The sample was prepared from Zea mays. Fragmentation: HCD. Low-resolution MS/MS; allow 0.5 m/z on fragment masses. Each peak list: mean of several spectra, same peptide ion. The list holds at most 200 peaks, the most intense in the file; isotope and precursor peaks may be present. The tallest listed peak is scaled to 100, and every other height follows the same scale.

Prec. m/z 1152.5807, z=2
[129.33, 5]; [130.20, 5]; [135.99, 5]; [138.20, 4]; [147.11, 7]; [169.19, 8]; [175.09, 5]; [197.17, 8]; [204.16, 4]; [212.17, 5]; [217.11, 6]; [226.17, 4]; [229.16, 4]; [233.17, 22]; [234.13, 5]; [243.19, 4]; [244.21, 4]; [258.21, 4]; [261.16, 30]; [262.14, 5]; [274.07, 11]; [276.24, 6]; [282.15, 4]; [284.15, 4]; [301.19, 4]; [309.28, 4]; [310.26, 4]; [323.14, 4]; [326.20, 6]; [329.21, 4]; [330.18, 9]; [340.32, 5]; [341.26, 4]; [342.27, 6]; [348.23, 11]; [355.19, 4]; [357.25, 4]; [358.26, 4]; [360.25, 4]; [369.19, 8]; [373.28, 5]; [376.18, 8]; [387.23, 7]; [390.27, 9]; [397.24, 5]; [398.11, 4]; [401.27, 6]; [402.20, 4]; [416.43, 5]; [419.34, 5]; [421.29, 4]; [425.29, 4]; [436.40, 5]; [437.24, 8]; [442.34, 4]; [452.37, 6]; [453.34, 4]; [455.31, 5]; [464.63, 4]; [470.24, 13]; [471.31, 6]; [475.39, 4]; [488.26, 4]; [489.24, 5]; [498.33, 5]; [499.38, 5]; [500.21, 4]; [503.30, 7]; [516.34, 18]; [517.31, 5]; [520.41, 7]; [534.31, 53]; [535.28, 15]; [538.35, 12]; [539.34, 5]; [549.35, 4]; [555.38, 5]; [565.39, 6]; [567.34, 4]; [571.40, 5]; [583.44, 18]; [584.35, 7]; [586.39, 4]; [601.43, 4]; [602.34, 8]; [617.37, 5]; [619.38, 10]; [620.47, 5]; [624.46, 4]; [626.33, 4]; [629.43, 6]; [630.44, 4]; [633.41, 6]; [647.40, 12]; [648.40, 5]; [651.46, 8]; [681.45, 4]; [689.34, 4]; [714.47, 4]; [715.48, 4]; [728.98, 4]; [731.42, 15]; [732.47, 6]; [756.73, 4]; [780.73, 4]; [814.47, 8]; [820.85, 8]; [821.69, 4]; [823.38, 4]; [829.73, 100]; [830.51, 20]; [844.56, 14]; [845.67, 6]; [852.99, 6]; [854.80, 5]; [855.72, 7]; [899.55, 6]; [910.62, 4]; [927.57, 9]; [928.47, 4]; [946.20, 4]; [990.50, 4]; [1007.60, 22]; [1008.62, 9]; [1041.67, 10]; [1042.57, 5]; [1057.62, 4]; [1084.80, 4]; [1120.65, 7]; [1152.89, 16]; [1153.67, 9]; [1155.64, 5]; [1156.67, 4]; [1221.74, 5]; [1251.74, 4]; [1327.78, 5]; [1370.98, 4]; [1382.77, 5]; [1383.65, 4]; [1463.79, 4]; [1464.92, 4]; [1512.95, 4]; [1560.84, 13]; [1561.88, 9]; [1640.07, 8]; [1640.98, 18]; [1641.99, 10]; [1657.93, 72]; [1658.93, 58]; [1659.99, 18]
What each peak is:
* 147.11 = y1 +K
* 276.24 = y2 +E
* 390.27 = y3 +N
* 503.30 = y4 +L
* 617.37 = y5 +N
* 731.42 = y6 +N
* 844.56 = y7 +L
* 1007.60 = y8 +Y
* 1120.65 = y9 +I
* 1221.74 = y10 +T
* 1463.79 = y12 +NQ
* 1560.84 = y13 +P
* 1657.93 = y14 +P
* 829.73 = y14²⁺
* 261.16 = b2 +M[+15.9949]L
* 348.23 = b3 +S
* 419.34 = b4 +A
* 534.31 = b5 +D
* 647.40 = b6 +I
* 258.21 = y2-H2O
* 373.28 = y3-NH3
* 1640.98 = y14-NH3
* 243.19 = b2-H2O
* 330.18 = b3-H2O
* 401.27 = b4-H2O
* 516.34 = b5-H2O
* 629.43 = b6-H2O
* 823.38 = b8-H2O
* 233.17 = a2
* 619.38 = a6
* 927.57 = a9
* 535.28 = b5 iso1
* 648.40 = b6 iso1
* 845.67 = y7 iso1
* 1008.62 = y8 iso1
* 1464.92 = y12 iso1
* 1561.88 = y13 iso1
* 1641.99 = y14-NH3 iso1
* 1658.93 = y14 iso1
Sequence: M[+15.9949]LSADIPPNQTIYLNNLNEK (confidence 0.99)
Order not fixed by the main ion series: M1-L2, N9-Q10